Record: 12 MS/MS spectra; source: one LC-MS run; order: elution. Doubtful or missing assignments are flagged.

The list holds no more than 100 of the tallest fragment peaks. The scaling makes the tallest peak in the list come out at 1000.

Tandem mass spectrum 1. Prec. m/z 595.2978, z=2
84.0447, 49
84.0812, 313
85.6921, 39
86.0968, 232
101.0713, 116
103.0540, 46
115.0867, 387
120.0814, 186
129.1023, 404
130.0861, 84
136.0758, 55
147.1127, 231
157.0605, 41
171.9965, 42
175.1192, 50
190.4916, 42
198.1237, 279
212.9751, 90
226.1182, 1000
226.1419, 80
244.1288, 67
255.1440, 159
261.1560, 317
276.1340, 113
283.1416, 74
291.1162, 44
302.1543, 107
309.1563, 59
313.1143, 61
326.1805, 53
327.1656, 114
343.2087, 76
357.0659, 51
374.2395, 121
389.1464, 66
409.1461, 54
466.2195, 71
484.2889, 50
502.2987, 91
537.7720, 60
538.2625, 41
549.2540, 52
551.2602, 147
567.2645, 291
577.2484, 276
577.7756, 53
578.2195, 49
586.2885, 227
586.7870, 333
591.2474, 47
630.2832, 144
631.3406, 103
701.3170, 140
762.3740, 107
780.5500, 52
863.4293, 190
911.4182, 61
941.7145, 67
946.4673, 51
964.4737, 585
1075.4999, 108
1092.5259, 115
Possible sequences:
#1 PQTTMEQLNK: near certain
Order not fixed by the main ion series: none
Fragment annotation:
84.0447 → imm. E-H2O
84.0812 → imm. K-NH3
86.0968 → imm. L/I
101.0713 → imm. Q
129.1023 → y1-H2O
130.0861 → y1-NH3
147.1127 → y1
198.1237 → a2
226.1182 → b2
244.1288 → y2-NH3
261.1560 → y2
309.1563 → b3-H2O
327.1656 → b3
374.2395 → y3
389.1464 → MEQ internal
484.2889 → y4-H2O
502.2987 → y4
538.2625 → y9-NH3 2+
586.2885 → parent-H2O 2+
586.7870 → parent-NH3 2+
631.3406 → y5
762.3740 → y6
863.4293 → y7
946.4673 → y8-H2O
964.4737 → y8
1075.4999 → y9-NH3
1092.5259 → y9

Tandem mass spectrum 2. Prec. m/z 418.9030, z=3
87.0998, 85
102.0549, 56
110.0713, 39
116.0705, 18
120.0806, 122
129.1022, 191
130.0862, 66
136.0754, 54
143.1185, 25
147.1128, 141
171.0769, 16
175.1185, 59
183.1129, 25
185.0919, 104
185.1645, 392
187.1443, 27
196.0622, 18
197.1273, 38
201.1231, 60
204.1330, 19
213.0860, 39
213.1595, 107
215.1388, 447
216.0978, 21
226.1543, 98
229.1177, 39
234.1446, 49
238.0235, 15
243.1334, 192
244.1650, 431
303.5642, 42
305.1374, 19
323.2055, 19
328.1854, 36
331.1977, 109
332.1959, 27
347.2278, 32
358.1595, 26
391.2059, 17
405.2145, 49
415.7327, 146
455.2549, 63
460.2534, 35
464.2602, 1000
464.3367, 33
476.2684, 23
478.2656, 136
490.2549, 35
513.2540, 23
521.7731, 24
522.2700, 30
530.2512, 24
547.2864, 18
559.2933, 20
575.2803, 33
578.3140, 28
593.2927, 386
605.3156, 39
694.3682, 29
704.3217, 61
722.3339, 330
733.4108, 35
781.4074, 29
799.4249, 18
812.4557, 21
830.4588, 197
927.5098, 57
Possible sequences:
#1 VLDPPKEELSK: near certain
Order not fixed by the main ion series: none
Fragment annotation:
102.0549 → imm. E
129.1022 → y1-H2O
130.0862 → y1-NH3
147.1128 → y1
185.1645 → a2
213.1595 → b2
234.1446 → y2
323.2055 → PPK internal
328.1854 → b3
347.2278 → y3
415.7327 → y7 2+
455.2549 → y8-H2O 2+
464.2602 → y8 2+
476.2684 → y4
513.2540 → y9-NH3 2+
521.7731 → y9 2+
522.2700 → y9 2+ isotope
578.3140 → y10 2+
605.3156 → y5
733.4108 → y6
812.4557 → y7-H2O
830.4588 → y7
927.5098 → y8

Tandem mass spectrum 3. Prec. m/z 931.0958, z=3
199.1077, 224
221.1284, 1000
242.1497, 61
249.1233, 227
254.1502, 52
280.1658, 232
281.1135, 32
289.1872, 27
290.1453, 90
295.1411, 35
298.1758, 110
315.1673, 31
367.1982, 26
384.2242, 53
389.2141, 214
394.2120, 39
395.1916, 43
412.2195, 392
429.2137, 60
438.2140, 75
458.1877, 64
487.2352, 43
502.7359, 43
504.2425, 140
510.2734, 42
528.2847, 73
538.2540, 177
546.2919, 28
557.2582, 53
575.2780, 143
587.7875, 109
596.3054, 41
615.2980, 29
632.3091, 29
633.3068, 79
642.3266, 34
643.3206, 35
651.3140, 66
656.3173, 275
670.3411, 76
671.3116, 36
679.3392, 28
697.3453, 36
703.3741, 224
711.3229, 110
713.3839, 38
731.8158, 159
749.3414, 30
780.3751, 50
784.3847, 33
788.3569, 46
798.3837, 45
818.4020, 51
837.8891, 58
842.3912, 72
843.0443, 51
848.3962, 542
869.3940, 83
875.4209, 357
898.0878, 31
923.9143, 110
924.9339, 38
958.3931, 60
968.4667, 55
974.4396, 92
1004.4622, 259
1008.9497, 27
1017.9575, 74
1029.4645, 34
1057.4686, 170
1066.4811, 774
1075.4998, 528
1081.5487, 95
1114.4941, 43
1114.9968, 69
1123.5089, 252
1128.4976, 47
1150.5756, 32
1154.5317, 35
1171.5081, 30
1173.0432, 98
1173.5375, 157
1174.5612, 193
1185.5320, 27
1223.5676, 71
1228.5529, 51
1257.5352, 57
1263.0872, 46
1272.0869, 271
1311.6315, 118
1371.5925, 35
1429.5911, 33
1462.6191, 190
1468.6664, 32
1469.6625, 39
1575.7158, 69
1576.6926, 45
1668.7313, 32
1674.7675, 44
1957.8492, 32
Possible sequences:
#1 TFPTVNPSTGDVIC(+47.98)HVAEGDKADVDR: very likely
Order not fixed by the main ion series: T1-F2, G10-D11, D25-R26
Fragment annotation:
199.1077 → PT internal
221.1284 → a2
249.1233 → b2
280.1658 → PTV-H2O internal
290.1453 → y2
298.1758 → PTV internal
315.1673 → TVN internal
389.2141 → y3
412.2195 → PTVN internal
429.2137 → b4-H2O
438.2140 → y8 2+
458.1877 → PSTGD internal
502.7359 → y9 2+
504.2425 → y4
528.2847 → b5-H2O
538.2540 → y10 2+
546.2919 → b5
557.2582 → PSTGDV internal
575.2780 → y5
587.7875 → y11 2+
596.3054 → PTVNPS internal
642.3266 → b6-H2O
656.3173 → y12 2+
703.3741 → y6
731.8158 → y13 2+
788.3569 → y14 2+
818.4020 → y7
837.8891 → y15 2+
848.3962 → y24 3+
875.4209 → y8
923.9143 → y17 2+
974.4396 → y18 2+
1004.4622 → y9
1008.9497 → y19-H2O 2+
1017.9575 → y19 2+
1057.4686 → y20-H2O 2+
1066.4811 → y20 2+
1075.4998 → y10
1114.4941 → y21-H2O 2+
1114.9968 → y21-NH3 2+
1123.5089 → y21 2+
1173.0432 → y22 2+
1173.5375 → y22 2+ isotope
1174.5612 → y11
1223.5676 → y23 2+
1263.0872 → y24-H2O 2+
1272.0869 → y24 2+
1311.6315 → y12
1462.6191 → y13
1575.7158 → y14
1674.7675 → y15

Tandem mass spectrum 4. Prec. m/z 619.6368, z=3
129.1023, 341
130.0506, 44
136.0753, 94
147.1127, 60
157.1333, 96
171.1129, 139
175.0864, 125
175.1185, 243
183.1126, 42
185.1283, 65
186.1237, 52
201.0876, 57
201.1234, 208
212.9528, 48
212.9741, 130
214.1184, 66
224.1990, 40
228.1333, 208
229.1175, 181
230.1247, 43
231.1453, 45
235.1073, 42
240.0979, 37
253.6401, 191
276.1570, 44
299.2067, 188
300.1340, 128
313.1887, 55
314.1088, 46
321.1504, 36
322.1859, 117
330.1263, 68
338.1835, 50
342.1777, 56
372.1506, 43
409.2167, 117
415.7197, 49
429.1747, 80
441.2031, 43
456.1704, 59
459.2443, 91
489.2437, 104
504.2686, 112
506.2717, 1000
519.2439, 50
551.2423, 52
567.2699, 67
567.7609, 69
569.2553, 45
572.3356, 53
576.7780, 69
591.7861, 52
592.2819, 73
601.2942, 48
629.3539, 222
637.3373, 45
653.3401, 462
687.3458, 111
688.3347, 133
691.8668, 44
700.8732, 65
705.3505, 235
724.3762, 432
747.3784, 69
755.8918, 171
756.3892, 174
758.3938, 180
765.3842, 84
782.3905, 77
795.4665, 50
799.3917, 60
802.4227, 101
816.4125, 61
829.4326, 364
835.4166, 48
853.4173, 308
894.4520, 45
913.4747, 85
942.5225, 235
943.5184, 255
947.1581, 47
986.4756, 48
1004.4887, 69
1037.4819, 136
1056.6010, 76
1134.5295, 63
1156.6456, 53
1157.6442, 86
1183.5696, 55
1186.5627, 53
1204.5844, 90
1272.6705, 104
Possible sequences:
#1 KFDLNSPW(+15.99)EAFPAYR: likely
Fragment annotation:
136.0753 → imm. Y
175.1185 → y1
201.0876 → EA internal
201.1234 → DL-CO internal
228.1333 → LN internal
229.1175 → DL internal
235.1073 → AY internal
253.6401 → y4 2+
300.1340 → PW(+15.99) internal
321.1504 → y2-NH3
338.1835 → y2
409.2167 → y3
429.1747 → PW(+15.99)E internal
489.2437 → y4-NH3
506.2717 → y4
519.2439 → y8-H2O 2+
567.2699 → b9 2+
567.7609 → y9-H2O 2+
576.7780 → y9 2+
601.2942 → b5-NH3
653.3401 → y5
687.3458 → b6-H2O
688.3347 → b6-NH3
705.3505 → b6
724.3762 → y6
802.4227 → b7
835.4166 → y7-H2O
853.4173 → y7
986.4756 → b8-H2O
1004.4887 → b8
1037.4819 → y8-H2O
1134.5295 → y9-H2O
1186.5627 → b10-H2O
1204.5844 → b10

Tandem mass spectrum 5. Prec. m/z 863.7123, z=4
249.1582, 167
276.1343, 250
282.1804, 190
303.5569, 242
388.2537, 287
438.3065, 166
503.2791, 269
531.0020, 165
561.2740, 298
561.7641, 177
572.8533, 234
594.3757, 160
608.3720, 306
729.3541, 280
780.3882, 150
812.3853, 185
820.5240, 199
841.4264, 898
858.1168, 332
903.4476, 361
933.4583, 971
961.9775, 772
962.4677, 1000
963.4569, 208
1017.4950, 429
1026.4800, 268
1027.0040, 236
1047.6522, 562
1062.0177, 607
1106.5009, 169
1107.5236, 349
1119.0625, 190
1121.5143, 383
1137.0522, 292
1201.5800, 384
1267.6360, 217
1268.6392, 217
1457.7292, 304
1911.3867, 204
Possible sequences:
#1 KPVLPALTINPAIAEGPSPTSEGASEAHLVDLQK at M+1: very likely
Order not fixed by the main ion series: K1-L4, P5-T8, I9-N10, P17-S18, P19-E22, G23-V30, L32-K34
Fragment annotation:
282.1804 → LPA internal
388.2537 → y3
438.3065 → b4
503.2791 → y4
561.2740 → y16 3+
572.8533 → b11 2+
608.3720 → b12 2+
820.5240 → b8
841.4264 → y16 2+
933.4583 → y18 2+
961.9775 → y19 2+
1017.4950 → y20-H2O 2+
1026.4800 → y20 2+
1047.6522 → b10
1062.0177 → y21 2+
1267.6360 → y12
1268.6392 → y12 isotope

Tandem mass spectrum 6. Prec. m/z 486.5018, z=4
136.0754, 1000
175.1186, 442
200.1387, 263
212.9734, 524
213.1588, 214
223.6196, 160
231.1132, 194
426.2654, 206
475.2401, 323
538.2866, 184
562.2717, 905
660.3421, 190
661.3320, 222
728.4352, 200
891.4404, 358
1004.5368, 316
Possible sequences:
#1 LDSLHPDLIYNVSWNR at M+1: very likely
Order not fixed by the main ion series: L1-I9, Y10-V12, W14-N15
Fragment annotation:
136.0754 → imm. Y
175.1186 → y1
475.2401 → y3
562.2717 → y4
1004.5368 → b9

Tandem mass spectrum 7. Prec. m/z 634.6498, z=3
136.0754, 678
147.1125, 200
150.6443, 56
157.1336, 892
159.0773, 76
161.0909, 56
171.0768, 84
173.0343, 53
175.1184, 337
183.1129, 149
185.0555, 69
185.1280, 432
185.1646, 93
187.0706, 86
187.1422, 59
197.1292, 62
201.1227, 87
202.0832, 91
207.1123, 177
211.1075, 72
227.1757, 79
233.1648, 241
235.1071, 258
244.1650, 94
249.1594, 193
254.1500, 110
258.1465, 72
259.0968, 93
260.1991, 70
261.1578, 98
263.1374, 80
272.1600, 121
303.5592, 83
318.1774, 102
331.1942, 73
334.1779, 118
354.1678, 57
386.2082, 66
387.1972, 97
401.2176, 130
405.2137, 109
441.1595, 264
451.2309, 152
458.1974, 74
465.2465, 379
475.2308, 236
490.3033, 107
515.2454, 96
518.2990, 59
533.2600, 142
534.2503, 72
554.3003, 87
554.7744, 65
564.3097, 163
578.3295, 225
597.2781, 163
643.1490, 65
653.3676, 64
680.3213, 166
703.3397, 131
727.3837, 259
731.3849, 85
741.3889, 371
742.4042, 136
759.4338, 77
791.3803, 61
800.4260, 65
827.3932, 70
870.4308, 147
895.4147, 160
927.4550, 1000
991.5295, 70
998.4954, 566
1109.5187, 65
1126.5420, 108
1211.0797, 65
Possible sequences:
#1 AISFVGSNQAGEYIFE(+14.02)R: very likely
Order not fixed by the main ion series: A1-I2, F4-V5, G6-N8
Fragment annotation:
136.0754 → imm. Y
157.1336 → a2
159.0773 → GE-CO internal
175.1184 → y1
183.1129 → IS-H2O internal
185.1280 → b2
187.0706 → GE internal
201.1227 → IS internal
202.0832 → SN internal
207.1123 → SF-CO internal
233.1648 → IF-CO internal
235.1071 → SF internal
244.1650 → a3
254.1500 → b3-H2O
261.1578 → IF internal
272.1600 → b3
318.1774 → y2
334.1779 → SFV internal
401.2176 → b4-H2O
465.2465 → y3
490.3033 → a5
518.2990 → b5
554.7744 → y9-H2O 2+
578.3295 → y4
741.3889 → y5
870.4308 → y6
927.4550 → y7
998.4954 → y8
1109.5187 → y9-NH3
1126.5420 → y9

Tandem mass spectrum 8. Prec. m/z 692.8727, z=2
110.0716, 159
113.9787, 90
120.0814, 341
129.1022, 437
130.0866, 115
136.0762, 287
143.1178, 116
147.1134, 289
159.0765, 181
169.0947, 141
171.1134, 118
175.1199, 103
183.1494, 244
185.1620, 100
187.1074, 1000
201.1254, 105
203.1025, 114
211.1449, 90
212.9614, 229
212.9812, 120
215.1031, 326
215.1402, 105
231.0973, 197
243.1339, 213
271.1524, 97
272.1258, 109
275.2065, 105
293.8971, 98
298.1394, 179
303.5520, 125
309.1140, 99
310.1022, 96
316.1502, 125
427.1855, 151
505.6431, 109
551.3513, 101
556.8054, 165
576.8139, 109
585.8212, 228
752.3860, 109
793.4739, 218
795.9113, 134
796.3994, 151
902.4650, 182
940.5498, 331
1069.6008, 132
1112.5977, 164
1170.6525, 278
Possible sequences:
#1 DVTEFLEIYKK: near certain
Order not fixed by the main ion series: D1-V2, L6-E7, I8-Y9
Fragment annotation:
120.0814 → imm. F
129.1022 → y1-H2O
130.0866 → y1-NH3
136.0762 → imm. Y
147.1134 → y1
187.1074 → a2
201.1254 → VT internal
203.1025 → TE-CO internal
215.1031 → b2
215.1402 → LE-CO internal
231.0973 → TE internal
243.1339 → LE internal
275.2065 → y2
298.1394 → b3-H2O
316.1502 → b3
427.1855 → b4-H2O
551.3513 → y4
576.8139 → y9-H2O 2+
585.8212 → y9 2+
793.4739 → y6
940.5498 → y7
1069.6008 → y8
1170.6525 → y9

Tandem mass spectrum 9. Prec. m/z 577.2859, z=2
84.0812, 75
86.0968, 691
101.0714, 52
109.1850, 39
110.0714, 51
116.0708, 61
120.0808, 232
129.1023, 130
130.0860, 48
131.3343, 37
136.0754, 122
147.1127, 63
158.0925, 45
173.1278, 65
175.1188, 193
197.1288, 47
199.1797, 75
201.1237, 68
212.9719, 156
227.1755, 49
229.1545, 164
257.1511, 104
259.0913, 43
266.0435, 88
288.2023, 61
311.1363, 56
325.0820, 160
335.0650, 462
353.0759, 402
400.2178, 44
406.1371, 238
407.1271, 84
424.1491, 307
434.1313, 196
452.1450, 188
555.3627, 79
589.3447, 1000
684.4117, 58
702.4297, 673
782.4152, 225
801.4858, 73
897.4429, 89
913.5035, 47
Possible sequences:
#1 C(+47.98)NSVLPGFIR: very likely
Order not fixed by the main ion series: C1-N2, P6-F8
Fragment annotation:
86.0968 → imm. L/I
120.0808 → imm. F
158.0925 → y1-NH3
175.1188 → y1
266.0435 → b2
288.2023 → y2
325.0820 → a3
335.0650 → b3-H2O
353.0759 → b3
424.1491 → a4
434.1313 → b4-H2O
452.1450 → b4
589.3447 → y5
702.4297 → y6

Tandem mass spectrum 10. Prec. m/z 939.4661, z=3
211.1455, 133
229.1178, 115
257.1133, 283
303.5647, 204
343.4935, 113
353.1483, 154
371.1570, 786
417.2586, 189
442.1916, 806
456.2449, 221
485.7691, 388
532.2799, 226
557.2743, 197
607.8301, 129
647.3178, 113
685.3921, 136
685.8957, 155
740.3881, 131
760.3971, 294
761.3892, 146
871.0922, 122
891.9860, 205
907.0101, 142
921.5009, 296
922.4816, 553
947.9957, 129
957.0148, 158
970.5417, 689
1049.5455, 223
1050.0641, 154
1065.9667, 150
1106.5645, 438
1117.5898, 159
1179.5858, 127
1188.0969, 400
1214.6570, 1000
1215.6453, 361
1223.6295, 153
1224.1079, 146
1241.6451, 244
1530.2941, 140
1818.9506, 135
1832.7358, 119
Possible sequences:
#1 (+27.99)-DINAYNGEEPTEKLPFPIIDDKNR: very likely
Order not fixed by the main ion series: D1-I2, G7-E9, P10-L14, P17-I18, K22-R24
Fragment annotation:
211.1455 → LP internal
229.1178 → a2
257.1133 → b2
353.1483 → b3-H2O
371.1570 → b3
417.2586 → y3
442.1916 → b4
456.2449 → PTEK internal
485.7691 → y8 2+
532.2799 → y4
607.8301 → y10 2+
647.3178 → y5
760.3971 → y6
891.9860 → y15 2+
947.9957 → y16-NH3 2+
970.5417 → y8
1049.5455 → y18 2+
1106.5645 → y19 2+
1117.5898 → y9
1179.5858 → y20-NH3 2+
1188.0969 → y20 2+
1214.6570 → y10
1223.6295 → y21 2+

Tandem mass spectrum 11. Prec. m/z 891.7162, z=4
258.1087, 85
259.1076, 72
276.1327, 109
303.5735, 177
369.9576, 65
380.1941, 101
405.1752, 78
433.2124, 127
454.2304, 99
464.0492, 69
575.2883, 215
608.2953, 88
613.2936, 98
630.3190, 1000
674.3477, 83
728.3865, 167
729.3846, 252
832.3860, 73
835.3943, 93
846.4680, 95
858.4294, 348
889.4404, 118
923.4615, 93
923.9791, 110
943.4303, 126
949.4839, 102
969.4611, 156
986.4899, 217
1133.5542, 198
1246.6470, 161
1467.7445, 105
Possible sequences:
#1 LDPTYTSATLLFQKDPPANIQLFQEVPNGQSK at M+3: toss-up
Fragment annotation:
258.1087 → QE internal
276.1327 → FQ internal
380.1941 → PPAN internal
405.1752 → FQE internal
454.2304 → QEVP internal
613.2936 → y6-NH3
630.3190 → y6
729.3846 → y7
858.4294 → y8
969.4611 → y9-NH3
986.4899 → y9
1133.5542 → y10
1246.6470 → y11

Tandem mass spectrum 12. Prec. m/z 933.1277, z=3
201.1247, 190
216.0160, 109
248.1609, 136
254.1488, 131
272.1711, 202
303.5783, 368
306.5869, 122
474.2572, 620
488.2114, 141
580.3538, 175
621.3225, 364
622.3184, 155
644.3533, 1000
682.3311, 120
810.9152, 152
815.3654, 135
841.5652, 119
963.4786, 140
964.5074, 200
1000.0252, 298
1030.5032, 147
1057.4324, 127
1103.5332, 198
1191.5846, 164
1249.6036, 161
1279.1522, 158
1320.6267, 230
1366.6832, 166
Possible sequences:
#1 M(+15.99)RNIIPFDQMTIEDLNEVFPETK at M+1: very likely
Order not fixed by the main ion series: M1-I5, P6-T11, D14-L15, N16-V18, P20-E21, T22-K23
Fragment annotation:
248.1609 → y2
474.2572 → y4
488.2114 → PFDQ internal
580.3538 → b5-CH4SO
621.3225 → y5
644.3533 → b5
682.3311 → b11 2+
963.4786 → y8
1191.5846 → y10
1320.6267 → y11

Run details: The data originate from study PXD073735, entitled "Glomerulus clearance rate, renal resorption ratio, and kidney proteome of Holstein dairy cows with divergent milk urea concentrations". The sample was prepared from Bos taurus. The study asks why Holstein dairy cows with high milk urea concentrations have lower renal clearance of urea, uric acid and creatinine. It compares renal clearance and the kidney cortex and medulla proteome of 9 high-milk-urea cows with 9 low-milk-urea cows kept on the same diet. Experimental condition: strain: German Holstein; material: kidney cortex and medulla; medium: total mixed ration, 15% crude protein. Cleaved with trypsin. Instrument of acquisition: Q Exactive HF.